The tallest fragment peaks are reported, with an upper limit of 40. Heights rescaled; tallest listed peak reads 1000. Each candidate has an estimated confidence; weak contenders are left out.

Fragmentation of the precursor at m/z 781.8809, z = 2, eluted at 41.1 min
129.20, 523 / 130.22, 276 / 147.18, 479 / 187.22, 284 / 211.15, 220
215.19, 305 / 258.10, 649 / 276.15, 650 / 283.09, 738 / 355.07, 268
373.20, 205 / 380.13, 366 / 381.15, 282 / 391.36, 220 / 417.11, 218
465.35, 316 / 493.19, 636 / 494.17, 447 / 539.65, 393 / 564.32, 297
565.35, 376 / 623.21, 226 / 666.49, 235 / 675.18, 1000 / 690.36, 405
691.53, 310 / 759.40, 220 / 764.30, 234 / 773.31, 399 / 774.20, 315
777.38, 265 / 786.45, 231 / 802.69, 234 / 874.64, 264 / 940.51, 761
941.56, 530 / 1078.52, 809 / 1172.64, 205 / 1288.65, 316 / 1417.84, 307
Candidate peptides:
1. TLTGLHYSPAMDEK: 0.99
Modified residues: none
Molecular formula: C68H107N17O23S
Monoisotopic mass: 1561.7446 Da
Cleavages seen: 9 of 13
Source protein: Aa3-type cytochrome c oxidase subunit IV (BK022_05950, A0A1S1P851)
Location: 6-19
Protein's organism: Methylorubrum extorquens
Measured neutral mass: 1561.747 Da
Order not fixed by the main ion series: T1-L2, T3-G4, P9-M11
Ions assigned: 129.20 y1-H2O, 147.18 y1, 187.22 a2, 215.19 b2, 276.15 y2, 373.20 b4, 391.36 y3, 539.65 y9^2+, 623.21 b6, 675.18 y12^2+, 690.36 y6, 759.40 y7-H2O, 773.31 prec-H2O^2+, 777.38 y7, 786.45 b7, 940.51 y8, 941.56 y8 13C, 1172.64 b11

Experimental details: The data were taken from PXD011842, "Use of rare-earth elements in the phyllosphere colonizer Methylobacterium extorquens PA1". The biological material was derived from Methylorubrum extorquens PA1. Experimental condition: strain: PA1; material: bacterial cells. Protease for the digest: trypsin. The measurements used Orbitrap Fusion as the mass spectrometer and HCD for fragmentation. Fragment masses are of low resolution, good to about 0.5 m/z.